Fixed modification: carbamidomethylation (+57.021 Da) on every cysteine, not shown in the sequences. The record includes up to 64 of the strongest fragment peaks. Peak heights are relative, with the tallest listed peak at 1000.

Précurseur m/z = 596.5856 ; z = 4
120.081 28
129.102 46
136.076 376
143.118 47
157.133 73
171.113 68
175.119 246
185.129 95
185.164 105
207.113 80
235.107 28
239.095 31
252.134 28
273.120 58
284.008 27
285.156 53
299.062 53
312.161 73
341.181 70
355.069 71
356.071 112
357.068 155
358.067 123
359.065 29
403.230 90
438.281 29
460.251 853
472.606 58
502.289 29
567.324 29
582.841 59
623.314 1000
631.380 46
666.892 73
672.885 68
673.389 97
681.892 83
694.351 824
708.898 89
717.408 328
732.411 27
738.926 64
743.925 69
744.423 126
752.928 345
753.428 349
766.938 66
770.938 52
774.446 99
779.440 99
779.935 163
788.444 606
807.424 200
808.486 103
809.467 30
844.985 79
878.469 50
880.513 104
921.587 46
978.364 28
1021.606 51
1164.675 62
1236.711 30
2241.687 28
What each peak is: {"y(5)": 623.314, "y(4)": 460.251, "y(6)": 694.351, "immonium Y": 136.076, "b(15)(2+)": 753.428, "y(1)": 175.119, "y(7)": 807.424, "b(15)-H2O(2+)": 744.423, "b(13)-H2O(2+)": 673.389, "int. AI": 185.129, "y(3)": 403.230, "int. AY-CO": 207.113, "y(5)(2+)": 312.161, "int. AI-CO": 157.133, "int. GL": 171.113, "y(2)-NH3": 273.120, "b(3)": 285.156, "y(8)": 878.469, "int. GL-CO": 143.118, "int. AY": 235.107}
Proposed peptide: [Carbamyl]-AGLKVLPIINEATAAAIAYGLDR
Est. probability: 0.90
Other possibilities: none close
Modified residues: carbamylation on the N-terminus | Theoretical neutral mass: 2382.3271 Da | Share of listed intensity explained: 55% | Cleavages seen: 8 of 22 | Protein's organism: Homo sapiens | Observed mass: 2382.313 Da

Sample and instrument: Source organism: Homo sapiens. How were the ions fragmented? By HCD.